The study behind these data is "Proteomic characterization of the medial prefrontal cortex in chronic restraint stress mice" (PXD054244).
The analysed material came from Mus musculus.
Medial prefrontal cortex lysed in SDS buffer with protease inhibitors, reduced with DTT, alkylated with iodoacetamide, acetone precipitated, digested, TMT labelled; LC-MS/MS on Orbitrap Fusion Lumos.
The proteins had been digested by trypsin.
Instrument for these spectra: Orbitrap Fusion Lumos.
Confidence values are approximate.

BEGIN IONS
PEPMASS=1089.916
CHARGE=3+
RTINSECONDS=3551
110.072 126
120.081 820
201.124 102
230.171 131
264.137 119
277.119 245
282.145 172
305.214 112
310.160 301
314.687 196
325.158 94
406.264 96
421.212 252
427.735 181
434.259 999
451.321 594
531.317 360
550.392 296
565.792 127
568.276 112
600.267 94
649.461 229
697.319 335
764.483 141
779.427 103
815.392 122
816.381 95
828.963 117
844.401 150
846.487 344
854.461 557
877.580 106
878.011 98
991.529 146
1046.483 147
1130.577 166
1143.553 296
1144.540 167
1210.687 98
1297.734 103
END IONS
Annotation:
mz,ion
451.32,y1
550.39,y2
649.46,y3
764.48,y4
877.58,y5
1297.73,y9
846.49,y13 2+
434.26,b1
531.32,b2
854.46,b5
1130.58,b7
406.26,a1
201.12,internal SI
264.14,internal PPS-H2O
277.12,internal EF
282.15,internal PPS
421.21,internal PPPE
568.28,internal PPPEF
600.27,internal PPEFE
697.32,internal PPPEFE
120.08,imm(F)
305.21,tag ion
ID: (tmtpro)-EPPPEFEFIADPPSISAFDLDVVK(tmtpro)
Estimated confidence: 99%
Modifications: a TMTpro tag on the N-terminus and a TMTpro tag on K24
Formula: C141[13C]14H233N27[15N]4O45
Monoisotopic mass: 3266.7248 Da
Explained intensity: 70%
Backbone bonds with an ion: 11 of 23
Precursor neutral mass: 3266.726 Da